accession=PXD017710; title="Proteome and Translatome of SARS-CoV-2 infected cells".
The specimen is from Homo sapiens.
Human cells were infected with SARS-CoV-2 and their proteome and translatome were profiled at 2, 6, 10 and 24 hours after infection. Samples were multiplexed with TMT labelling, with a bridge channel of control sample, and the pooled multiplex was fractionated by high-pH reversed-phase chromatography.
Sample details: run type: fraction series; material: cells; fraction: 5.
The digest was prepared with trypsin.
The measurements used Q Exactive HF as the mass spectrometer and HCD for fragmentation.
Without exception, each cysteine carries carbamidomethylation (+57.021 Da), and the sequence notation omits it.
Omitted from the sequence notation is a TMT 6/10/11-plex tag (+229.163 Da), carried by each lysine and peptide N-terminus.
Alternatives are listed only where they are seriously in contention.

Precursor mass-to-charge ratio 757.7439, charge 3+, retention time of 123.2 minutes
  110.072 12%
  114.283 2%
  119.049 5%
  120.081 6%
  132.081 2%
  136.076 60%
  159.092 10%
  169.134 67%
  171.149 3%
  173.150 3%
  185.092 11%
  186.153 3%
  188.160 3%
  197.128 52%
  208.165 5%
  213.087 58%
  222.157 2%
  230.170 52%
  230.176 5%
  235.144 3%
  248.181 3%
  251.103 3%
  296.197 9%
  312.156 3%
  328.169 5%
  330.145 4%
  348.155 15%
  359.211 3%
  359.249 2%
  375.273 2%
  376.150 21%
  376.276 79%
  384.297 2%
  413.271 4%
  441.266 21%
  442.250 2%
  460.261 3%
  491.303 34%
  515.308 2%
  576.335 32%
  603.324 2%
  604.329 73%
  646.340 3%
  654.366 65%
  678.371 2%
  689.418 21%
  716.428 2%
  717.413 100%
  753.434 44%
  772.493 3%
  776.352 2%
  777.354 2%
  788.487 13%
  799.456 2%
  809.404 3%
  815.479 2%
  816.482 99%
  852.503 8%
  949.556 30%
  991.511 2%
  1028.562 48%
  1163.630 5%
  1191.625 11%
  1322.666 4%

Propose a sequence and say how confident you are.
1. PNYIVPDYMPVVYDK - 0.99

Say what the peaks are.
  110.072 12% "unknown"
  114.283 2% "unknown"
  119.049 5% "unknown"
  120.081 6% "unknown"
  132.081 2% "unknown"
  136.076 60% "immonium Y"
  159.092 10% "unknown"
  169.134 67% "internal VP-CO"
  171.149 3% "unknown"
  173.150 3% "unknown"
  185.092 11% "internal PD-CO"
  186.153 3% "unknown"
  188.160 3% "unknown"
  197.128 52% "internal VP"
  208.165 5% "unknown"
  213.087 58% "internal PD"
  222.157 2% "unknown"
  230.170 52% "tag ion"
  230.176 5% "unknown"
  235.144 3% "unknown"
  248.181 3% "unknown"
  251.103 3% "unknown"
  296.197 9% "internal PVV"
  312.156 3% "internal VPD"
  328.169 5% "internal MPV"
  330.145 4% "unknown"
  348.155 15% "unknown"
  359.211 3% "unknown"
  359.249 2% "y1-NH3"
  375.273 2% "unknown"
  376.150 21% "internal PDY"
  376.276 79% "y1"
  384.297 2% "unknown"
  413.271 4% "a2"
  441.266 21% "b2"
  442.250 2% "unknown"
  460.261 3% "unknown"
  491.303 34% "y2"
  515.308 2% "unknown"
  576.335 32% "a3"
  603.324 2% "unknown"
  604.329 73% "b3"
  646.340 3% "unknown"
  654.366 65% "y3"
  678.371 2% "unknown"
  689.418 21% "a4"
  716.428 2% "unknown"
  717.413 100% "b4"
  753.434 44% "y4"
  772.493 3% "unknown"
  776.352 2% "unknown"
  777.354 2% "unknown"
  788.487 13% "a5"
  799.456 2% "b5-NH3"
  809.404 3% "unknown"
  815.479 2% "unknown"
  816.482 99% "b5"
  852.503 8% "y5"
  949.556 30% "y6"
  991.511 2% "unknown"
  1028.562 48% "b7"
  1163.630 5% "a8"
  1191.625 11% "b8"
  1322.666 4% "b9"